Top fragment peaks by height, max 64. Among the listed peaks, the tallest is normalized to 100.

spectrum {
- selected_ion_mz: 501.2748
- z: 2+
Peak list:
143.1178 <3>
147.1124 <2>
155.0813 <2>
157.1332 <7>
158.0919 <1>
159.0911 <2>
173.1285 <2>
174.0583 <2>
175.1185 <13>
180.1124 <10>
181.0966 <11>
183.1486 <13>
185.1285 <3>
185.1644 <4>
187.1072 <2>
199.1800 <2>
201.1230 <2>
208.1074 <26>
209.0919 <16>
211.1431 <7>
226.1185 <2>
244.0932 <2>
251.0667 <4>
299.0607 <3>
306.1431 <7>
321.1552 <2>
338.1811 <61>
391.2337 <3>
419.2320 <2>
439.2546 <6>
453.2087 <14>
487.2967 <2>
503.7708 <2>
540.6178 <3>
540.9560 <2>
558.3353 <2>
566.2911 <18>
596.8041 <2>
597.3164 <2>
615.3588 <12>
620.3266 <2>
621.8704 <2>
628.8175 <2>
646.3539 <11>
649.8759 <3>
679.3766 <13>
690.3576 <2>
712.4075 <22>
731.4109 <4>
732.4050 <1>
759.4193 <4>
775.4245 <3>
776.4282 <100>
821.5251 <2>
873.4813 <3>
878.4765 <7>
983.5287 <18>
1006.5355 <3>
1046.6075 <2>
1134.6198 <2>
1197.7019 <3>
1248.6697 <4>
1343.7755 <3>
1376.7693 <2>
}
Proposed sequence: QPPLLDYR
Estimated confidence: 99%
Molecular formula: C46H72N12O13
Theoretical neutral mass: 1000.5342 Da
Mass error: +0.9 ppm
Intensity explained: 63%
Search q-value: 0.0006
Source protein: Membrane-associated guanylate kinase, WW and PDZ domain-containing protein 2 (MAGI2, Q86UL8)
Protein positions: 1116-1123
Neutral mass: 1000.535 Da
Stretches of unproven order: none
Ions assigned:
y1 +R	175.1185
y2 +Y	338.1811
y3 +D	453.2087
y4 +L	566.2911
y5 +L	679.3766
y6 +P	776.4282
y7 +P	873.4813
b2 +QP	226.1185
y1-NH3	158.0919
y2-NH3	321.1552
b2-H2O	208.1074
b2-NH3	209.0919
b3-NH3	306.1431
b4-NH3	419.2320
b6-H2O	646.3539
int(PL-CO)	183.1486
int(PL)	211.1431
int(PLLD)	439.2546

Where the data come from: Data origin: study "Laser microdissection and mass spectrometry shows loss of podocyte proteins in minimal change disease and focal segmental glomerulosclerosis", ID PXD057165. Species sampled: Homo sapiens. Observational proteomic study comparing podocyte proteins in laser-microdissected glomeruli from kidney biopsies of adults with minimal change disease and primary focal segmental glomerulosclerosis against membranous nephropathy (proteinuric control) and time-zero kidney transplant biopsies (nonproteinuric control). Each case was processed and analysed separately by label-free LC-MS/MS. Sample details: material: kidney glomeruli (laser-microdissected, FFPE biopsy); clinical group: membranous nephropathy. The proteins were cleaved with trypsin. For these measurements the instrument was Q Exactive.